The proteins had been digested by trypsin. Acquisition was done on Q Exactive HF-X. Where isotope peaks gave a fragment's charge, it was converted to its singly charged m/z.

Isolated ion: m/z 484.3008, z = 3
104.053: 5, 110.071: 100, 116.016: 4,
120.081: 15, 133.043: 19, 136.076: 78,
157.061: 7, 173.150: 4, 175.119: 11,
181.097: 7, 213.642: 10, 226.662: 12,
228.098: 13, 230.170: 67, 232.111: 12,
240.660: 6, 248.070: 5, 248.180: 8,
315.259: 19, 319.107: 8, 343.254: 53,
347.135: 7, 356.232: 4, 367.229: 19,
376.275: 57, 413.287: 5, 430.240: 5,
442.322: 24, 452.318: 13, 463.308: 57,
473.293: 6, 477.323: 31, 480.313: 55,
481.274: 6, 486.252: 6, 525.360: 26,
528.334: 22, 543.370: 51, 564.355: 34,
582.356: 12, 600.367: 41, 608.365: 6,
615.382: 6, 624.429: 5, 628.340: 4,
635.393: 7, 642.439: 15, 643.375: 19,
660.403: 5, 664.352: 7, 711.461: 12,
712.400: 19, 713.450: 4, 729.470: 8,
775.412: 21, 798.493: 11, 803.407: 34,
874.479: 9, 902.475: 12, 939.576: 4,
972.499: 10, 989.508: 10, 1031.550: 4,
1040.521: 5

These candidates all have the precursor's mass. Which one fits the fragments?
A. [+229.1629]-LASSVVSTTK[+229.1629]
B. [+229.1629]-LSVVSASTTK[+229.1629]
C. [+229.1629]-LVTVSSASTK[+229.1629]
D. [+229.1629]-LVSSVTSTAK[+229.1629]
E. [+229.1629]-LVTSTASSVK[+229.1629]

[+229.1629]-LVTVSSASTK[+229.1629], candidate C.

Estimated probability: 99%
Fragment matches: 376.275 y1 +K[+229.1629], 477.323 y2 +T, 564.355 y3 +S, 635.393 y4 +A, 343.254 b1 +[+229.1629]-L, 442.322 b2 +V, 543.370 b3 +T, 642.439 b4 +V, 729.470 b5 +S, 525.360 b3-H2O, 624.429 b4-H2O, 711.461 b5-H2O, 798.493 b6-H2O, 315.259 a1, 230.170 cleaved tag